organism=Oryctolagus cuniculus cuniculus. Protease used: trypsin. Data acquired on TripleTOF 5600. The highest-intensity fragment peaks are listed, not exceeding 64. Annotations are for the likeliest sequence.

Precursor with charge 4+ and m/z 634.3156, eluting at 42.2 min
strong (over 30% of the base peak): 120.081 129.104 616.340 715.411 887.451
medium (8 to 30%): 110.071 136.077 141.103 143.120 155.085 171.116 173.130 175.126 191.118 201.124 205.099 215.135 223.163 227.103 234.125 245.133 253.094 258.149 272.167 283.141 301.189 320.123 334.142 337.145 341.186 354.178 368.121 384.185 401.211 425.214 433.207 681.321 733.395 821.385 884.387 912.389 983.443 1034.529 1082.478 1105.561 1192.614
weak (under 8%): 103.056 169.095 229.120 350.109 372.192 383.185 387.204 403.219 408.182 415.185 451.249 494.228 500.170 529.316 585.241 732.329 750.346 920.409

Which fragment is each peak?
  401.21 y3
  529.32 y4
  616.34 y5
  715.41 y6
  887.45 y8
  1034.53 y9
  1105.56 y10
  1192.61 y11
  171.12 b2
  258.15 b3
  1082.48 b10
  384.19 y3-NH3
  143.12 a2
  320.12 internal FGD
  368.12 internal HDD
  110.07 imm H
  120.08 imm F

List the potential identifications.
VASILHDDC(+57.02)AFLSAFGDVSKPER
Estimated probability: 0.99

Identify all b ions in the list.
b2, b3 and b10.

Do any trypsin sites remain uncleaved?
None.